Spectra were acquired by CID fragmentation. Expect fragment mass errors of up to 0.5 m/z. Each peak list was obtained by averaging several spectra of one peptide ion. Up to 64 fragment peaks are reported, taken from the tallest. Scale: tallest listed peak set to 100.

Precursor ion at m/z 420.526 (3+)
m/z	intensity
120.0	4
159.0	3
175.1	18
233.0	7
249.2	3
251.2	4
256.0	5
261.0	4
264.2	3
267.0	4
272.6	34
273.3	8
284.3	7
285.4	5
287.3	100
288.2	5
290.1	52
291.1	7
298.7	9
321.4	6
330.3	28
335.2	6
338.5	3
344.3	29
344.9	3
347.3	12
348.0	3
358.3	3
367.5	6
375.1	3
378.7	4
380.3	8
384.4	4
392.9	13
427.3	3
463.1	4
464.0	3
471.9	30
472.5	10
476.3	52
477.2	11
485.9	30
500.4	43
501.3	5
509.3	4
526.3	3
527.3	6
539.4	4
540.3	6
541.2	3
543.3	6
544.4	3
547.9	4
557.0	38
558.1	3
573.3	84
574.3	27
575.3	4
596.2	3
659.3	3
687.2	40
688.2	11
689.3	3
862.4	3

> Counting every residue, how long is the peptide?
9 residues.

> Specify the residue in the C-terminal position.
Arginine (R).

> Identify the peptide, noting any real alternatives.
FLHEC(+57.02)PWDR, almost certain, 99%

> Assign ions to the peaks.
y_1 = 175.1 | y_2 = 290.1 | y_3 = 476.3 | y_4 = 573.3 | y_4 2+ = 287.3 | y_6 = 862.4 | y_7 2+ = 500.4 | y_8 2+ = 557.0 | b_4 = 527.3 | b_4 2+ = 264.2 | b_5 = 687.2 | b_5 2+ = 344.3 | b_6 2+ = 392.9 | b_7 2+ = 485.9 | b_8 2+ = 543.3 | Imm-W = 159.0 | y_3 M+1 = 477.2 | y_4 M+1 = 574.3 | b_5 M+1 = 688.2

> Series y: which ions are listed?
y1, y2, y3, y4, y6, y7 and y8.